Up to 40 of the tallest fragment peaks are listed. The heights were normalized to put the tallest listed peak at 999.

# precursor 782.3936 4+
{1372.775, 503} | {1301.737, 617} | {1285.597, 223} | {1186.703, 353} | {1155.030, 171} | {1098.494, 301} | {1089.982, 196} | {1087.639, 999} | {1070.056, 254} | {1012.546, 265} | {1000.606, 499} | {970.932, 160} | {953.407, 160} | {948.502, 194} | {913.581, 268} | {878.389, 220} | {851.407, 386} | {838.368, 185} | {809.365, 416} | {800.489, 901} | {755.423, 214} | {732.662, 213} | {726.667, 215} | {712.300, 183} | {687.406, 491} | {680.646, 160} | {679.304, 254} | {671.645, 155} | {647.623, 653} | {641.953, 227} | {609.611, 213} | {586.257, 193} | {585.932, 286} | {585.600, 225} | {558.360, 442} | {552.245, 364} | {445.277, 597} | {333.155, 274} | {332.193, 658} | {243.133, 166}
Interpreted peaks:
- y3+ +GQK, 332.193
- y4+ +L, 445.277
- y5+ +I, 558.360
- y6+ +E, 687.406
- y7+ +L, 800.489
- y8+ +I, 913.581
- y9+ +S, 1000.606
- y10+ +S, 1087.639
- y11+ +V, 1186.703
- y12+ +D, 1301.737
- y13+ +A, 1372.775
- y14++ +H, 755.423
- y18++, 948.502
- y20++ +GA, 1012.546
- y21++ +D, 1070.056
- b3+ +NAF, 333.155
- b7+, 851.407
- b9++ +HD, 552.245
- b15++, 809.365
- b16+++ +H, 585.600
- b18++ +AD, 970.932
- b18+++, 647.623
- b19+++ +V, 680.646
- b13-H2O++, 679.304
- b21-H2O++, 1098.494
- b22-H2O++, 1155.030
- internal IE, 243.133
- b16+++ isotope, 585.932
Possible identities:
- NAFK(+57.02)AFDHDGAGSIEHADVSSILEILGQK, 0.65

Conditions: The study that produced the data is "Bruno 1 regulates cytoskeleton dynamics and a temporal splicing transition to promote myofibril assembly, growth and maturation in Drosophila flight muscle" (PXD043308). The sample was sourced from Drosophila melanogaster. Conditions of this sample: material: flight muscle. Enzyme used for proteolysis: trypsin. The peptide ions were fragmented by HCD; the mass spectrometer was Q Exactive HF.